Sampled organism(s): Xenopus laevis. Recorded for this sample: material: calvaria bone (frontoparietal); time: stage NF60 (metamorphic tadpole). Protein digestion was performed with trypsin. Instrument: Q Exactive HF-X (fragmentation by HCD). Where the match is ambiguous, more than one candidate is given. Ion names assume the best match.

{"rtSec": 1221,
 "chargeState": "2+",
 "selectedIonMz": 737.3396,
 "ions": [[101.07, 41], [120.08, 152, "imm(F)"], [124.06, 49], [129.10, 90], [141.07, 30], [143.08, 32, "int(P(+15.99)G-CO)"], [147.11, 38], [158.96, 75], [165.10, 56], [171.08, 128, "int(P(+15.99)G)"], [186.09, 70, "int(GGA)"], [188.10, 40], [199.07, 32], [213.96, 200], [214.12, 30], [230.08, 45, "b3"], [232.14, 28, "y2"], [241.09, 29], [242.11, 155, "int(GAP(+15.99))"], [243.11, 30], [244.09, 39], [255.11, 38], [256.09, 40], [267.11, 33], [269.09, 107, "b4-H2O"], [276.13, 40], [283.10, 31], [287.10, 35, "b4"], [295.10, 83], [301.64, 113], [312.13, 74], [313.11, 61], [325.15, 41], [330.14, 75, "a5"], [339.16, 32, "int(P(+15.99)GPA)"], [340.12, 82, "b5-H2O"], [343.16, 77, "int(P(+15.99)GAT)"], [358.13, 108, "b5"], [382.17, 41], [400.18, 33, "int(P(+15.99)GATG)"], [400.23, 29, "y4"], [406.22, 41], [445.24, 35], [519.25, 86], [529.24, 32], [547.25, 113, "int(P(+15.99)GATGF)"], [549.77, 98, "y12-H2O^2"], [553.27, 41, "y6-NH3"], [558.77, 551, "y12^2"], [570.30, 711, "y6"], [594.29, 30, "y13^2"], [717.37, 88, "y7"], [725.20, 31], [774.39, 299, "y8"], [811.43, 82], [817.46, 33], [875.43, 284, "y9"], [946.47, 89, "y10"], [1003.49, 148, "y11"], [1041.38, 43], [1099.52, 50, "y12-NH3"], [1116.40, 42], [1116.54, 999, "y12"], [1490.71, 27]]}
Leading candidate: GDGGAP(+15.99)GATGFP(+15.99)GPAGR (75%); other (25%)